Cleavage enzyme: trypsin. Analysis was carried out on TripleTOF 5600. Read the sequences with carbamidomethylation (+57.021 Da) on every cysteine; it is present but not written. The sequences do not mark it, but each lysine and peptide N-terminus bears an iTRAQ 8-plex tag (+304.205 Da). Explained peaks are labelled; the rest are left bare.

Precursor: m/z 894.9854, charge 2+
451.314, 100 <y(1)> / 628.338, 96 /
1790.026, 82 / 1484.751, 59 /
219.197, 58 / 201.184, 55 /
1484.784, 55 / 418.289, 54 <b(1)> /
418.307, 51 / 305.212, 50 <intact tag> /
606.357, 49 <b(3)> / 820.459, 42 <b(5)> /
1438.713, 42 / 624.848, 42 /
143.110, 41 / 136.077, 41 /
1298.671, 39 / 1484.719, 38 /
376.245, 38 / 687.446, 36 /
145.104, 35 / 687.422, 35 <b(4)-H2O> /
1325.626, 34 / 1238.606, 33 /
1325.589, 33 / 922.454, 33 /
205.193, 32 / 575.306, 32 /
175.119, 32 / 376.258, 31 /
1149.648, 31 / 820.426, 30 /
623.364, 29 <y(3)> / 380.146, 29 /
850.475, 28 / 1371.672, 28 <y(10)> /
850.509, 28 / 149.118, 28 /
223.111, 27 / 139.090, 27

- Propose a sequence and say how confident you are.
  LGMVDAFQGDK - 0.99

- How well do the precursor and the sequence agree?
  Calculated m/z 894.9923 implies an error of -7.8 ppm.